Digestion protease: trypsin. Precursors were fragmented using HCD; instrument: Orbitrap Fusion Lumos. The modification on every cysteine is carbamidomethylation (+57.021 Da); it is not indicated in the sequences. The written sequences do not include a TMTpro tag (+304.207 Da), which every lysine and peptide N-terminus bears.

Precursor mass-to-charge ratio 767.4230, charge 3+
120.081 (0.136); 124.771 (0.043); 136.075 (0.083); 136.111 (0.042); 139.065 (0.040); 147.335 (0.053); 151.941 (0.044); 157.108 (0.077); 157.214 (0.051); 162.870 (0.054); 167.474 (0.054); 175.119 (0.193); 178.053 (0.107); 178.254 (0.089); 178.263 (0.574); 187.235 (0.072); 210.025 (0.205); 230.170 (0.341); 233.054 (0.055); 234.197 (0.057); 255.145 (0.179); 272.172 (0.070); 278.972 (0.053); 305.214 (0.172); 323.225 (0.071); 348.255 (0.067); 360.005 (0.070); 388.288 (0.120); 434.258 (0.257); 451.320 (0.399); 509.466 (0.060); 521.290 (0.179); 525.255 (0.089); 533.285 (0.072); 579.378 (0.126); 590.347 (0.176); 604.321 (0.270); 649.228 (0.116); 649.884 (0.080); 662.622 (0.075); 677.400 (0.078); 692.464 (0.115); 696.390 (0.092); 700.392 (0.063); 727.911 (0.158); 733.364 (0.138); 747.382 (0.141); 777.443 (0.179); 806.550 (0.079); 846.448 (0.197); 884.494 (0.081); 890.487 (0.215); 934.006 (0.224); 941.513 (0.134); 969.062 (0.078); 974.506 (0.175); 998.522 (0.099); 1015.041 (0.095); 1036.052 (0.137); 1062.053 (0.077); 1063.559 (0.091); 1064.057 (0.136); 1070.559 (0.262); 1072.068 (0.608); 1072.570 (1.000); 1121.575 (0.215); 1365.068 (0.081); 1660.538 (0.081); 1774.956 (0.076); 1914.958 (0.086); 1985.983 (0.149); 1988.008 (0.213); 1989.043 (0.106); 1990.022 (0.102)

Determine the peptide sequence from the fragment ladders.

The precursor ion (m/z 767.4230, charge 3+) has a neutral mass of 2299.247 Da.

The y-ion series, read from the C-terminus, with a start of 19.018 (water plus a proton):
y1 175.119: +156.101 = R
y2 272.172: +97.053 = P
y4 533.285: +261.113 = perhaps F + N (order unknown)
y5 604.321: +71.036 = A
y6 733.364: +129.043 = E
y7 846.448: +113.084 = L/I
y8 974.506: +128.058 = Q
y9 1121.575: +147.069 = F
End of the y ladder to MH+: 1178.68 = residues left unassigned

b ions in order from the N-terminus, measured from a proton (1.007):
b1 434.258: +433.251 = E with the terminal +304.21
b2 521.290: +87.032 = S
b4 747.382: +226.092 = perhaps E + P (order unknown)

Between the cleavages of b 747.382 and y 1121.575, by the precursor mass: 432.30 = K(+304.21)

Reading, N- to C-terminus: ES{226.092}KFQLEA{261.113}PR (unresolved stretches are given as masses). Leu and Ile weigh the same, so both are written L.

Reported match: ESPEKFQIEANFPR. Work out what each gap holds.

Gap 226.092 -> PE (226.095)
Gap 261.113 -> NF (261.111)
The whole peptide comes to 2299.246 Da, against 2299.247 measured.

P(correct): 99%
Ion assignments: Imm-F at 120.081, y1-H2O+ at 157.108, y1+ at 175.119, y2-NH3+ at 255.145, y2+ at 272.172, intact tag at 305.214, b1+ at 434.258, b2+ at 521.290, y4+ at 533.285, b5++ at 590.347, y5+ at 604.321, b7++ at 727.911, y6+ at 733.364, b4+ at 747.382, y10++ at 777.443, y7+ at 846.448, b10++ at 884.494, y12++ at 890.487, y13++ at 934.006, b11++ at 941.513, y8+ at 974.506, b12++ at 1015.041, y9+ at 1121.575